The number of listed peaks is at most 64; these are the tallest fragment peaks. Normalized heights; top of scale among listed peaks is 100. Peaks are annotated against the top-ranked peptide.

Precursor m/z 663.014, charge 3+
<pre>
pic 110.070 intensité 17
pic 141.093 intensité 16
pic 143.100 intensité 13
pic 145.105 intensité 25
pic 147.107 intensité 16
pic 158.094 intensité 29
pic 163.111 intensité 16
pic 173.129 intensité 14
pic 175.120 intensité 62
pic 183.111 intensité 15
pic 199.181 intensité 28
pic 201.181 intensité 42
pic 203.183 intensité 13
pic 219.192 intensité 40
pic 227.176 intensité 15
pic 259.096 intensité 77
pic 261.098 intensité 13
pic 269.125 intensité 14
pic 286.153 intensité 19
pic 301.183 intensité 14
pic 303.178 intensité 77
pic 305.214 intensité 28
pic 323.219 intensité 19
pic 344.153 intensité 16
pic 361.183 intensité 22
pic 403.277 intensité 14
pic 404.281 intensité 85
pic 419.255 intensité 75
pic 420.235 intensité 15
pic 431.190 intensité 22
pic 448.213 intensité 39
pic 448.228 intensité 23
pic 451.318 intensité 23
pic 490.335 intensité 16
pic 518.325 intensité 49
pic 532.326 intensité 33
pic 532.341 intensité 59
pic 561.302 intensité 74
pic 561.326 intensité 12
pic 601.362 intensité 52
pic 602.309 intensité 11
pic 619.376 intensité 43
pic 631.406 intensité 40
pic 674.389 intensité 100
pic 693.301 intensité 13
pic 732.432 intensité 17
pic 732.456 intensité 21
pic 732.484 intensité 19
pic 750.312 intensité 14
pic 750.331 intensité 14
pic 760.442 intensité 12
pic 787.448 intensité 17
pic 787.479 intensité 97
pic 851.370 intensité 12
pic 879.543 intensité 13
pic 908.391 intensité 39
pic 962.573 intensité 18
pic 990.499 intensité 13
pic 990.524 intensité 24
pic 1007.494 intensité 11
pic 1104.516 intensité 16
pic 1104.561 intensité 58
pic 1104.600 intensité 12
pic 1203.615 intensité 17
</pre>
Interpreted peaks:
175.120	y1+ +R
303.178	y2+ +Q
693.301	y6+
851.370	y8+ +TG
908.391	y9+ +G
419.255	b1+ +(itraq8)-N
518.325	b2+ +V
619.376	b3+ +T
732.456	b4+ +I
158.094	y1-NH3+
286.153	y2-NH3+
601.362	b3-H2O+
962.573	b6-H2O+
490.335	a2+
305.214	whole tag
Interpretation: (itraq8)-NVTIFTVGTGGMSDQR (confidence 99%)
Molecular formula: C77[13C]7H139N24[15N]O28S
Explained intensity: 29%
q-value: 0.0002
Precursor neutral mass: 1986.020 Da

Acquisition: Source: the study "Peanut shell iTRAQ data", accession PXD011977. The material is from Arachis hypogaea. Recorded for this sample: run type: fraction series; material: shell; extract: high-pH reversed-phase peptide fraction; itraq channels: mixed treatment conditions. Protein cleavage by trypsin. What were the spectra measured on? TripleTOF 5600.